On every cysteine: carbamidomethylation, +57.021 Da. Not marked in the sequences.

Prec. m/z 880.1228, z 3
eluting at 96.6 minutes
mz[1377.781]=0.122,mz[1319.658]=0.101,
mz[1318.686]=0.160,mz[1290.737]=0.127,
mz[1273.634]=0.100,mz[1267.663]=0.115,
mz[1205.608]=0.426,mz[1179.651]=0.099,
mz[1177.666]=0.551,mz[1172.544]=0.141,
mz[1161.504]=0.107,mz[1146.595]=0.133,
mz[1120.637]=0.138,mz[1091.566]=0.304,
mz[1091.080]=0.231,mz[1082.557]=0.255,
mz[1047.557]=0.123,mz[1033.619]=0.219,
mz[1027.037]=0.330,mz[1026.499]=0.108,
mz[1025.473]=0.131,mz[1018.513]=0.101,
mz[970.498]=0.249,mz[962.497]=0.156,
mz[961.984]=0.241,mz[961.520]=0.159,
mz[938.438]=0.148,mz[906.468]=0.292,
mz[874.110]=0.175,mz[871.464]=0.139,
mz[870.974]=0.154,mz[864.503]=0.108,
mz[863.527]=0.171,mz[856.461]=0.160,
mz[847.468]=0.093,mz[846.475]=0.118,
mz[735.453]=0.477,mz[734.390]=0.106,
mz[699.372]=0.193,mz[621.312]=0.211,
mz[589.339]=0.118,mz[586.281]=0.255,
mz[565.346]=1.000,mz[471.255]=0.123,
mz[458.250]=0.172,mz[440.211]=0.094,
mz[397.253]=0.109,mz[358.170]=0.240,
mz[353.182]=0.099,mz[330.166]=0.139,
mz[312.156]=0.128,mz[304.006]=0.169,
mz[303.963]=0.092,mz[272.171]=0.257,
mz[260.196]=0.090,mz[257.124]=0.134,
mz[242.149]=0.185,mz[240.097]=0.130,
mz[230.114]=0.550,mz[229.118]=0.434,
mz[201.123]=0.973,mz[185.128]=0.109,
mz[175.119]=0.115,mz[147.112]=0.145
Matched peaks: 147.112 is y1; 201.123 is a2; 229.118 is b2; 230.114 is int. TQ; 242.149 is int. QL; 257.124 is int. QQ; 260.196 is y2; 312.156 is b3-H2O; 330.166 is b3; 358.170 is int. TQQ; 397.253 is y3; 440.211 is b4-H2O; 471.255 is int. ITQQ; 565.346 is y5; 586.281 is b5; 589.339 is y12^2+; 699.372 is b6; 735.453 is y7; 846.475 is y8-NH3; 874.110 is p-H2O^3+; 961.984 is y19-NH3^2+; 970.498 is y19^2+; 1018.513 is y20-NH3^2+; 1027.037 is y20^2+; 1033.619 is y10; 1082.557 is y21-NH3^2+; 1091.080 is y21^2+; 1120.637 is y11; 1146.595 is y22-NH3^2+; 1172.544 is b10-H2O; 1177.666 is y12; 1205.608 is y23^2+; 1290.737 is y13; 1377.781 is y14
Best hit: DITQQLQ[Deamidated]TTCASLGSGLQGLPAHIK (tentative, 55%)

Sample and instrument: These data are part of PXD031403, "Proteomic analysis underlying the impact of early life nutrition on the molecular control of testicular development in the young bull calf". The sample material stems from Bos taurus. Conditions of this sample: material: testes parenchyma. Digestion was done with trypsin. Mass spectrometer: Q Exactive. Fragmentation method: HCD.